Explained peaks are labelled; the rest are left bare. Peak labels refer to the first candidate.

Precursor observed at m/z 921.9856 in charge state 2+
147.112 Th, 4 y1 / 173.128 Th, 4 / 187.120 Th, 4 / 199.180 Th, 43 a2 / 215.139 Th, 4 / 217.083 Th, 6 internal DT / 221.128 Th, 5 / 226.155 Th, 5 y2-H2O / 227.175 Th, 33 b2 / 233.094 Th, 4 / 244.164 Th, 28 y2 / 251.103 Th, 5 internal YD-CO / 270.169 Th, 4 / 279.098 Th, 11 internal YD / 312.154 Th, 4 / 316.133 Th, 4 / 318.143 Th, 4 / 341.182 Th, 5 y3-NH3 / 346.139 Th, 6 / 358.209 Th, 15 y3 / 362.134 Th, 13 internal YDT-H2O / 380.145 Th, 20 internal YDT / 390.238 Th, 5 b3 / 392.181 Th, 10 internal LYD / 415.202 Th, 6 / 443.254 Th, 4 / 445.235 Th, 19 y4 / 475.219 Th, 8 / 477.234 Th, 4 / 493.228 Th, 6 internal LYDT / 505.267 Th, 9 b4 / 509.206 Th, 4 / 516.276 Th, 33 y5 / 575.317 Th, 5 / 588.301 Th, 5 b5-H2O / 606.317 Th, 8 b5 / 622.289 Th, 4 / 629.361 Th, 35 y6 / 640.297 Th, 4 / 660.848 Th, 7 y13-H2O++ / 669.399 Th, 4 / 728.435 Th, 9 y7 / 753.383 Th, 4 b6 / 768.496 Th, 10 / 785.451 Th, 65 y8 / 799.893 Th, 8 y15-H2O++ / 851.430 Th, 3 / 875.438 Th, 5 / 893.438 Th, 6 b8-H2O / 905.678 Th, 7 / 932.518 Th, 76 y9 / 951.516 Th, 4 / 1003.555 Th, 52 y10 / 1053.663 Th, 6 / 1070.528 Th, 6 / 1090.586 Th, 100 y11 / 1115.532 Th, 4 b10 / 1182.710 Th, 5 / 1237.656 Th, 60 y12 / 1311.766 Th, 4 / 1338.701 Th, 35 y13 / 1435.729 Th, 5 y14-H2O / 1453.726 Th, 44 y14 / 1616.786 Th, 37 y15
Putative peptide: LLYDTFSAFGVIASNPK
Chance of being right: 0.99
Next best: none
Mods: none | Chemical formula: C87H131N19O25 | Error: +0.2 ppm | Share of listed intensity explained: 86% | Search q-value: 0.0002 | Measured neutral mass: 1841.957 Da | Stretches of unproven order: none

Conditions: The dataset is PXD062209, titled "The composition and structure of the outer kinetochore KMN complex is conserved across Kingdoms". The biological source of the sample is Arabidopsis thaliana. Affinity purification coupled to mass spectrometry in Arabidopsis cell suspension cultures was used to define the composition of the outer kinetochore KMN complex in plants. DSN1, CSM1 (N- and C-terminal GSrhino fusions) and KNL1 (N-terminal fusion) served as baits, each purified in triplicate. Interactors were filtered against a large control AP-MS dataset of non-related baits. Conditions of this sample: material: cell suspension culture; extract: GSrhino affinity purification, on-bead digest. Proteins were proteolysed with trypsin. Recorded on Q Exactive.